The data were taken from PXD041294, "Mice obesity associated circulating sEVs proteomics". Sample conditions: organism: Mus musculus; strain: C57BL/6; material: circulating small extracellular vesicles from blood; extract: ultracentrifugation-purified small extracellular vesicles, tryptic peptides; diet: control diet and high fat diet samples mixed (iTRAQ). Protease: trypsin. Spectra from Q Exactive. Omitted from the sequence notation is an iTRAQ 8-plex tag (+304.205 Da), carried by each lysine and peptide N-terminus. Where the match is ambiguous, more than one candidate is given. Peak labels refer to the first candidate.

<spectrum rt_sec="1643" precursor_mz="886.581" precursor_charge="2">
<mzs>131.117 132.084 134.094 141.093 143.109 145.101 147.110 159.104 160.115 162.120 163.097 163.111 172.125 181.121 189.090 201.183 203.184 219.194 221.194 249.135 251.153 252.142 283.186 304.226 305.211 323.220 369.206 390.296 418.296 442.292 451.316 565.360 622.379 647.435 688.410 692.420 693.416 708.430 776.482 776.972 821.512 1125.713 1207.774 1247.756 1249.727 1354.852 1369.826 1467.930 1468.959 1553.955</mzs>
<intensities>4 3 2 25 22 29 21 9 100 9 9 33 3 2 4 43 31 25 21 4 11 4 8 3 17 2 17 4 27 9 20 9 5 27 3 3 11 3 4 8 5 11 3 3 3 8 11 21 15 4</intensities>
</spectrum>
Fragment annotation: 451.316 [y1] | 647.435 [y3] | 1207.774 [y6] | 1354.852 [y7] | 418.296 [b1] | 565.360 [b2] | 622.379 [b3] | 693.416 [b4] | 1125.713 [b5] | 390.296 [a1] | 305.211 [tag ion]
Shortlist: {"LFGAKPVK": "98%"}
PTMs: only the fixed ones | Monoisotopic mass: 1771.1488 Da | Bonds covered: 6 of 7 | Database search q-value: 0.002 | Residues the ladder does not order: P6-V7